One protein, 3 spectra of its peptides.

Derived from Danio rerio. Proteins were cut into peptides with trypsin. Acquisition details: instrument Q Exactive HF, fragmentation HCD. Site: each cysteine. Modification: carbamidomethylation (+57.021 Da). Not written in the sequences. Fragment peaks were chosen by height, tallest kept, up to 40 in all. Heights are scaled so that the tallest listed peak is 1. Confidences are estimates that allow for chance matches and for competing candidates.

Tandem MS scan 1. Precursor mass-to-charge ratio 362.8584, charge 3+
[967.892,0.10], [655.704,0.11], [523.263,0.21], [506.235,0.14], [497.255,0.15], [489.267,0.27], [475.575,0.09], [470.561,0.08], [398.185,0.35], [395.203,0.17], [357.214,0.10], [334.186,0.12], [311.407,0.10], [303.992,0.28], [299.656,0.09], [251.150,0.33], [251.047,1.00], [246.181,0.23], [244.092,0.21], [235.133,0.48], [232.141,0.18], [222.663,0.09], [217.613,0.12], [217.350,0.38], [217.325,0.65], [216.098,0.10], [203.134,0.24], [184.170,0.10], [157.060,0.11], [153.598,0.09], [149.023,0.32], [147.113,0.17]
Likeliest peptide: LHM[Oxidation]VTNEVK
Confidence: 99%
Peak labels: 398.185 (b3); 251.150 (b2); 489.267 (y4); 246.181 (y2); 147.113 (y1); 497.255 (b4); 334.186 (b3-CH4SO); 357.214 (y3-H2O); 299.656 (b5++)

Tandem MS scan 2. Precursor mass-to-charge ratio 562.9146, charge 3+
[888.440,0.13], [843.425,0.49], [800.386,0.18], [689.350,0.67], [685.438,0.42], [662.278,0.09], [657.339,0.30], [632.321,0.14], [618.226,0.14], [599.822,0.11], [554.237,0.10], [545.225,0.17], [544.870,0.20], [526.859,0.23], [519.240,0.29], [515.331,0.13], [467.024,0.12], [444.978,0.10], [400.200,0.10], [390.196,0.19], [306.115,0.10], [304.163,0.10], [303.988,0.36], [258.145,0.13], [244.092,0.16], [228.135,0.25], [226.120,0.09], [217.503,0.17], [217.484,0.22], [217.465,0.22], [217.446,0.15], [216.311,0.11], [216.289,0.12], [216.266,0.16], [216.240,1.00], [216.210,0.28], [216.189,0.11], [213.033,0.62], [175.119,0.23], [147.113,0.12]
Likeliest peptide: DQSM[Oxidation]ASYAQGIENEK
Confidence: 99%
Peak labels: 689.350 (y6); 519.240 (y4); 390.196 (y3); 800.386 (y7-NH3); 244.092 (b2); 632.321 (y5); 618.226 (b6-H2O); 888.440 (y8); 258.145 (y2-H2O); 147.113 (y1); 400.200 (y7-H2O++)

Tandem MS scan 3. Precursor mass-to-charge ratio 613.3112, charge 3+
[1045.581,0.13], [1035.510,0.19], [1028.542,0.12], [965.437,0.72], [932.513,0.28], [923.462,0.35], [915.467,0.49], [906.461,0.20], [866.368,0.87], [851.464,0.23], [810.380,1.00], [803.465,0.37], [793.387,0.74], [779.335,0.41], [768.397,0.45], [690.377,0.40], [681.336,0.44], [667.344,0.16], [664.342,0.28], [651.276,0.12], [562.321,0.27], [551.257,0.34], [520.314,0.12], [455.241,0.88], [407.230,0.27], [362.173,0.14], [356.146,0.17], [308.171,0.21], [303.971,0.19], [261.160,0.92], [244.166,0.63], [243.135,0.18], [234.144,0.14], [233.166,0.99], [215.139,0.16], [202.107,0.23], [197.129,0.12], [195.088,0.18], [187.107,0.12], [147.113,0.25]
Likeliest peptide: HGIFPEEIFTM[Oxidation]LYPK
Confidence: 99%
Peak labels: 810.380 (b7); 455.241 (b4); 244.166 (y2); 915.467 (y7); 768.397 (y6); 681.336 (b6); 923.462 (b8); 407.230 (y3); 147.113 (y1); 851.464 (y7-CH4SO); 308.171 (b3); 195.088 (b2); 356.146 (internal-PEE); 667.344 (y5); 362.173 (internal-TM[Oxidation]L); 1028.542 (y8); 520.314 (y4)
Probably mixed in: LFVSGACDASAK (2+, m/z 613.30): 261.160 (b2); 651.276 (y6); 779.335 (y8); 866.368 (y9); 965.437 (y10)

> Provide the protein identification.
ATP synthase subunit b (atp5pb, Q5XJJ3).

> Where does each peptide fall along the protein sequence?
HGIFPEEIFTMLYPK (52-66), DQSMASYAQGIENEK (136-150), LHMVTNEVK (182-190).

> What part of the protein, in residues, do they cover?
Coverage by residue: 39 of 252 (15%).